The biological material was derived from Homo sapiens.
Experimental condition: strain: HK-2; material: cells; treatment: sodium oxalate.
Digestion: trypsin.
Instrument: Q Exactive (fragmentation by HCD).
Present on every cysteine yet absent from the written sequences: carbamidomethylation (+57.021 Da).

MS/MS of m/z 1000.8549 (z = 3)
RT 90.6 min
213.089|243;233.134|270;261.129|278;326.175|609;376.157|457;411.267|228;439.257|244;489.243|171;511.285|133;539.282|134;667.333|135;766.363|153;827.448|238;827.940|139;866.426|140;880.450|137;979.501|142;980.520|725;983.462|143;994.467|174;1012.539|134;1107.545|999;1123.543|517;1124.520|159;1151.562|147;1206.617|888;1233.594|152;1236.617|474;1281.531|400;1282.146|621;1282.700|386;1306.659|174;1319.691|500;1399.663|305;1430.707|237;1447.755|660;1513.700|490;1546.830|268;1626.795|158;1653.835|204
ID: LPDLPYDYGALEPHINAQIMQLHHSK
P(correct): 90%
Protein: Superoxide dismutase [Mn], mitochondrial (SOD2, P04179); Peptide ends: one end was not made by the enzyme; Residues whose order the peaks leave open: L1-D3, P5-Y6, D7-Y8, G9-E12, P13-I15, N16-I19, M20-K26
Matched peaks: 326.175 b3, 439.257 b4, 827.448 y14 2+, 880.450 y7, 1012.539 y18 2+, 1151.562 y20 2+, 1306.659 y11, 1653.835 y14